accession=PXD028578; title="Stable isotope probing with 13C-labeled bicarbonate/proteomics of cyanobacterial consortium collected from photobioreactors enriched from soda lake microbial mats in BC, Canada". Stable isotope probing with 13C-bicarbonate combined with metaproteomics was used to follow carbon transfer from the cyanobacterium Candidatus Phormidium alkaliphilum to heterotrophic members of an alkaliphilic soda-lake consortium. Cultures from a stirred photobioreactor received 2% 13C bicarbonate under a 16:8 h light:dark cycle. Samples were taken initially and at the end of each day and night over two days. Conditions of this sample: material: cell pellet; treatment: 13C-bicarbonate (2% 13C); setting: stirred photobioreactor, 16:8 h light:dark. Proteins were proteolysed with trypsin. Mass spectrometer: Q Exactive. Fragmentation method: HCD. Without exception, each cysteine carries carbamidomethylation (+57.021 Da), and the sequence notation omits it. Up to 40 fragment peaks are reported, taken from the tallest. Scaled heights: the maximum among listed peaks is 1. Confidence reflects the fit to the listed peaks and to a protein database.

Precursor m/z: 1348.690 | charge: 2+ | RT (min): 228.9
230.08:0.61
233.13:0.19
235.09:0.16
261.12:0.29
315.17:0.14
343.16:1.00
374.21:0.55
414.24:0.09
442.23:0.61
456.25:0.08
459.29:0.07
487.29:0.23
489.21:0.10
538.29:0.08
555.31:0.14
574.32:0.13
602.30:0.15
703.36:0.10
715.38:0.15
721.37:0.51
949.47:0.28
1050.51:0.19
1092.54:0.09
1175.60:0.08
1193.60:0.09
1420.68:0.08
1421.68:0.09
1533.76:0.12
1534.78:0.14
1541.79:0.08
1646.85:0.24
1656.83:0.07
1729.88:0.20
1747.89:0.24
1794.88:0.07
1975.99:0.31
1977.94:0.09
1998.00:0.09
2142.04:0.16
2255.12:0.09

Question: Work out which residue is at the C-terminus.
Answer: Glutamate, symbol E.

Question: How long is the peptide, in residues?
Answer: 27 residues in total.

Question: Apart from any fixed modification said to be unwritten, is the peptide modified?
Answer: Modifications to report: none.

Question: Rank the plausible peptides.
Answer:
* DNLVLGSGGGGIDGAHILTPMPYLISE (99%)

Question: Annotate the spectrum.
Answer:
| m/z | ion |
|---|---|
| 230.08 | b2 |
| 233.13 | internal-PY-CO |
| 235.09 | y2 |
| 261.12 | internal-PY |
| 315.17 | a3 |
| 343.16 | b3 |
| 374.21 | internal-PYL |
| 414.24 | a4 |
| 442.23 | b4 |
| 487.29 | internal-PYLI |
| 489.21 | internal-PMPY |
| 538.29 | b5-NH3 |
| 555.31 | b5 |
| 574.32 | internal-PYLIS |
| 602.30 | internal-PMPYL |
| 715.38 | internal-PMPYLI |
| 721.37 | y6 |
| 949.47 | y8 |
| 1050.51 | y9 |
| 1420.68 | b16 |
| 1421.68 | b16 iso1 |
| 1533.76 | b17 |
| 1534.78 | b17 iso1 |
| 1541.79 | y14 |
| 1646.85 | b18 |
| 1656.83 | y15 |
| 1729.88 | b19-H2O |
| 1747.89 | b19 |
| 1975.99 | b21 |
| 1998.00 | y20 |
| 2142.04 | y22 |
| 2255.12 | y23 |

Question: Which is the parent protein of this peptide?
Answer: Bicarbonate-binding protein (NIES30_08905, A0A1U7J6Q7, Phormidium tenue), residues 98 to 124.

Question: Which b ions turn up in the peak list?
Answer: b2, b3, b4, b5, b16, b17, b18, b19 and b21.

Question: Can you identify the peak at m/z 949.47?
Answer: It is y8 at m/z 949.47: the last 8 residues (PMPYLISE), charge 1+.